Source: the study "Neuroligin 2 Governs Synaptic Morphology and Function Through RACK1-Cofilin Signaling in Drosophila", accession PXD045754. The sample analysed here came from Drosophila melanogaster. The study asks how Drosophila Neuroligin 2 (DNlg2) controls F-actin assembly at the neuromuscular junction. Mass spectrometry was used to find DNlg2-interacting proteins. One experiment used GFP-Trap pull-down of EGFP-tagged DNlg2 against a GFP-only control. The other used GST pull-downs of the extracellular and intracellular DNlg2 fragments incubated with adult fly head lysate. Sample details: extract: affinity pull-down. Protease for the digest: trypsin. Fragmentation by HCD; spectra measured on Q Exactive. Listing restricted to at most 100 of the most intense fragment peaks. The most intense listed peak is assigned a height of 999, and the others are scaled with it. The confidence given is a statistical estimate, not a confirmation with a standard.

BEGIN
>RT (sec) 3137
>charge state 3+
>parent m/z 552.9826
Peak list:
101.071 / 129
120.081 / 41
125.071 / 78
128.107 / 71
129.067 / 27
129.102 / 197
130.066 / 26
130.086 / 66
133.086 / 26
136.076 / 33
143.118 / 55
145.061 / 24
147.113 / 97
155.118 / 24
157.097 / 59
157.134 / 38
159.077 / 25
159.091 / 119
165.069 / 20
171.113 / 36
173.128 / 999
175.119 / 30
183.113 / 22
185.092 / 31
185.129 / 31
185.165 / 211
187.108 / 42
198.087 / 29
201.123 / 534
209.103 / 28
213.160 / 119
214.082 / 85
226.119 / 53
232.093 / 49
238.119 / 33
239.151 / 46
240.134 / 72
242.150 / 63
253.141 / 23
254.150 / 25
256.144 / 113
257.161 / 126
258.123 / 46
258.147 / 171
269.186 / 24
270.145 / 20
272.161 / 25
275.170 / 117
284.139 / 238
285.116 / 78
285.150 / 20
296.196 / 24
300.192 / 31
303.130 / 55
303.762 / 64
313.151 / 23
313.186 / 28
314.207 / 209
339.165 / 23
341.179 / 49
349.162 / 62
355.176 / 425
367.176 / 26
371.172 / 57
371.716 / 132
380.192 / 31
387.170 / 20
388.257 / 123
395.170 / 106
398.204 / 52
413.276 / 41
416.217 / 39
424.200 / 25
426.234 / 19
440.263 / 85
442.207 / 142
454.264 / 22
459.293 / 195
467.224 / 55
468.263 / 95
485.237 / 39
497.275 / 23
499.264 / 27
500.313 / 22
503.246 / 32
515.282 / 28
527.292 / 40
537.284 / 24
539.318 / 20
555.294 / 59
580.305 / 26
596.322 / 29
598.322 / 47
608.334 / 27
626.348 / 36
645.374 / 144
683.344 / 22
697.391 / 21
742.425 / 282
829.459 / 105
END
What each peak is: 147.113 [y1], 275.170 [y2], 388.257 [y3], 459.293 [y4], 645.374 [y5], 742.425 [y6], 371.716 [y6^2], 829.459 [y7], 201.123 [b2], 314.207 [b3], 413.276 [b4], 500.313 [b5], 129.102 [y1-H2O], 130.086 [y1-NH3], 257.161 [y2-H2O], 258.147 [y2-NH3], 183.113 [b2-H2O], 296.196 [b3-H2O], 539.318 [b6-H2O], 626.348 [b7-H2O], 697.391 [b8-H2O], 173.128 [a2], 145.061 [int SG], 157.097 [int SP-CO], 157.134 [int AL-CO], 159.077 [int SA], 185.092 [int SP], 185.129 [int AL], 185.165 [int VL-CO], 187.108 [int VS], 213.160 [int VL], 214.082 [int SGS-H2O], 232.093 [int SGS], 242.150 [int IQ], 254.150 [int SAL-H2O], 256.144 [int PW-CO], 258.123 [int WA], 272.161 [int SAL], 284.139 [int PW], 300.192 [int LVS], 303.130 [int SGSA], 313.186 [int AIQ], 355.176 [int PWA], 371.172 [int SPW], 442.207 [int SPWA], 468.263 [int PWAI], 499.264 [int WAIQ], 596.322 [int PWAIQ], 101.071 [immonium Q], 159.091 [immonium W]
Sequence: TVLVSGSALSPWAIQK
Est. probability: 99%
Chemical formula: C76H125N19O22
Matched intensity: 76%
Bonds covered: 11 of 15
Protein match: Neuroligin (Nlg2, Q6NR70)
Location: 422-437
Protein's organism: Drosophila melanogaster